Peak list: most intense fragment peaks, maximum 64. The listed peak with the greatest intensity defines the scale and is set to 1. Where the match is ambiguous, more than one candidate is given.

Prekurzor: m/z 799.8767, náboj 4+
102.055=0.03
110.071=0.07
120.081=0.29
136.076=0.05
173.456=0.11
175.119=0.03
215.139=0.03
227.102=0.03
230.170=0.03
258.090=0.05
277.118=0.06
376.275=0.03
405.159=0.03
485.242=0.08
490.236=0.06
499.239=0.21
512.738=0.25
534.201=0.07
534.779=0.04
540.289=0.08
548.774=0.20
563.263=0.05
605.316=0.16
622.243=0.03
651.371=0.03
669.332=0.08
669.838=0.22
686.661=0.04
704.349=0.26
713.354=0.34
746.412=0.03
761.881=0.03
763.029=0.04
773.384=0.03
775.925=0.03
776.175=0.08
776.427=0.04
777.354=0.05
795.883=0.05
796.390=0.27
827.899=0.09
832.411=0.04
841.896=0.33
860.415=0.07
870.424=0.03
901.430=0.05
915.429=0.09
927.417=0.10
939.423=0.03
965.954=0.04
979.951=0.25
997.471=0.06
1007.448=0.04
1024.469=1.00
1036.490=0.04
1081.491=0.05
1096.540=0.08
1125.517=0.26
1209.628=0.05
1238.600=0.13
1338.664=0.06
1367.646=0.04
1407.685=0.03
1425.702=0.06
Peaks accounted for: 175.119 = y1 +R | 540.289 = y4 +HVE | 669.332 = y5 +E | 927.417 = y7 +EE | 1024.469 = y8 +P | 512.738 = y8²⁺ | 1125.517 = y9 +T | 563.263 = y9²⁺ | 1238.600 = y10 +L | 1367.646 = y11 +E | 773.384 = b6 | 860.415 = b7 +S | 997.471 = b8 +H | 499.239 = b8²⁺ | 1096.540 = b9 +V | 548.774 = b9²⁺ | 1209.628 = b10 +I | 605.316 = b10²⁺ | 1338.664 = b11 +E | 669.838 = b11²⁺ | 1425.702 = b12 +S | 713.354 = b12²⁺ | 761.881 = b13²⁺ +P | 841.896 = b14²⁺ +C[+57.0215] | 915.429 = b15²⁺ +F | 979.951 = b16²⁺ +E | 1036.490 = b17²⁺ +L | 1007.448 = y8-NH3 | 490.236 = b8-H2O²⁺ | 1407.685 = b12-H2O | 704.349 = b12-H2O²⁺ | 215.139 = internal-LT | 227.102 = internal-PE | 258.090 = internal-PC[+57.0215] | 277.118 = internal-FE | 405.159 = internal-PC[+57.0215]F | 534.201 = internal-PC[+57.0215]FE | 622.243 = internal-PEEEH | 102.055 = Imm-E | 110.071 = Imm-H | 120.081 = Imm-F | 230.170 = cleaved tag
Candidate peptides:
* [+229.1629]-GAGPTC[+57.0215]SHVIESPC[+57.0215]FELTPEEEHVER (confidence 99%)
Molecular formula: C133[13C]4H211N36[15N]O47S2
Calculated mass: 3195.4804 Da
Bonds covered: 17 of 25
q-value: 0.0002
Organism: Homo sapiens
Precursor neutral mass: 3195.478 Da

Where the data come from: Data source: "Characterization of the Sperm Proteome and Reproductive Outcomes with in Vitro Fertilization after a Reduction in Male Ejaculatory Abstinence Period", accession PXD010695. The origin of the sample is Homo sapiens. Sample details: material: sperm from semen; clinical group: normal. Proteins were proteolysed with trypsin. Data were collected with HCD fragmentation on Orbitrap Fusion.